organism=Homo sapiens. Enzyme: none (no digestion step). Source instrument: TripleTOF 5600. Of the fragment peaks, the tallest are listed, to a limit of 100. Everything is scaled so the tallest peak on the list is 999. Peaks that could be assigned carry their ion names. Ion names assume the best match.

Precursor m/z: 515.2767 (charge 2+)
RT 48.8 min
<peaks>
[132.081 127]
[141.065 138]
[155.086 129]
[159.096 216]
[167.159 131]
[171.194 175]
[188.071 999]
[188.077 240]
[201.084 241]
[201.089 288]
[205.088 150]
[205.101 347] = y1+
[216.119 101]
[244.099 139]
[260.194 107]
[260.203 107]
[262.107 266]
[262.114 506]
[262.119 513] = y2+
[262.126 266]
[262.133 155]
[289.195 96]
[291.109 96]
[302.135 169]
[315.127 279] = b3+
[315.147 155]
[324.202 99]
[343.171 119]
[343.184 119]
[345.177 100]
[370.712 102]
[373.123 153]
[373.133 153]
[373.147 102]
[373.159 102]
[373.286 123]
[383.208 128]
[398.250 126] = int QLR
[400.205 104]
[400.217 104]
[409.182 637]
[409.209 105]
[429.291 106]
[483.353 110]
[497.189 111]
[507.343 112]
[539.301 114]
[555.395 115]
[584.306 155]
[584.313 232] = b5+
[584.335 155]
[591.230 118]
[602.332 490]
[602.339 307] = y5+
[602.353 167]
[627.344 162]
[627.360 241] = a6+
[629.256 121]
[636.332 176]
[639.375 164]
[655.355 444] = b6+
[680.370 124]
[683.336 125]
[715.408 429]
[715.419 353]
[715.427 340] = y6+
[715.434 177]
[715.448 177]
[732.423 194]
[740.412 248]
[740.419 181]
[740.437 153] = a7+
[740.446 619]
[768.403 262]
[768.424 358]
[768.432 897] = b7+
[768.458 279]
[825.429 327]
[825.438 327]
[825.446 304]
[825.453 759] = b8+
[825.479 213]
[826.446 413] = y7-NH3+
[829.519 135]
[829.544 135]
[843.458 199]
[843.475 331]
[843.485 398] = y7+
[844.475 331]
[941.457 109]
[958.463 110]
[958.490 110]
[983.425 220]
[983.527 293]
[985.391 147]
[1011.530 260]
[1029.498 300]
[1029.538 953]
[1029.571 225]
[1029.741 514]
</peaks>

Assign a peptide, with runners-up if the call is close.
{"ADQLRALGW": "99%"}

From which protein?
Peroxisomal leader peptide-processing protease (TYSND1, Q2T9J0), residues 176 to 184.

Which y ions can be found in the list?
y1, y2, y5, y6 and y7.

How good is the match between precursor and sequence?
Taking 515.2774 as the calculated m/z, the error equals -1.4 ppm.

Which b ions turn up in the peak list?
b3, b5, b6, b7 and b8.